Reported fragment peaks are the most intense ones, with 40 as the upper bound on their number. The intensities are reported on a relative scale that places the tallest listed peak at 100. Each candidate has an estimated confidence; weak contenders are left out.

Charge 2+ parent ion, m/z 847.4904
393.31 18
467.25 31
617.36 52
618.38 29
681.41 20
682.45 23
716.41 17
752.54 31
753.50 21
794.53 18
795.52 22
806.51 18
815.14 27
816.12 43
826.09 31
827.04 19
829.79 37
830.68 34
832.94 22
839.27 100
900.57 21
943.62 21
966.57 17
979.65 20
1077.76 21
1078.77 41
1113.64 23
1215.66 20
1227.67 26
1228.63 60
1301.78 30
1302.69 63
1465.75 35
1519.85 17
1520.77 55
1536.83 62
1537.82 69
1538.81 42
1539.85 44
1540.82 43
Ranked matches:
1) (+229.16)-GQSDVLLSTTSK(+229.16) (0.90)
PTMs: a TMT 6/10/11-plex tag on the N-terminus and a TMT 6/10/11-plex tag on K12; Formula: C67[13C]8H130N16[15N]2O25; Monoisotopic mass: 1692.9664 Da; Precursor error: -0.1 ppm; Matched intensity: 13%; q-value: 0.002; Taxon: Homo sapiens; Neutral mass: 1692.966 Da; Residues the ladder does not order: G1-D4, S8-K12
Fragment assignments:
- 752.54: y5
- 1077.76: y8 +VLL
- 617.36: b4
- 716.41: b5 +V
- 1113.64: b9-NH3
- 1301.78: b11-NH3

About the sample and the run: The biological source of the sample is Homo sapiens. Experimental condition: run type: fraction series; strain: Jurkat; material: cells; health: T-cell acute lymphoblastic leukemia cell line; time: 4 hours; tmt channels: vehicle (DMSO) x3, ALV1 1 µM, ALV2 1 µM; fraction: 12. Proteolysis was carried out with trypsin. The mass spectrometer used was Orbitrap Fusion Lumos, with CID as the fragmentation method. Low-resolution MS/MS; allow 0.5 m/z on fragment masses.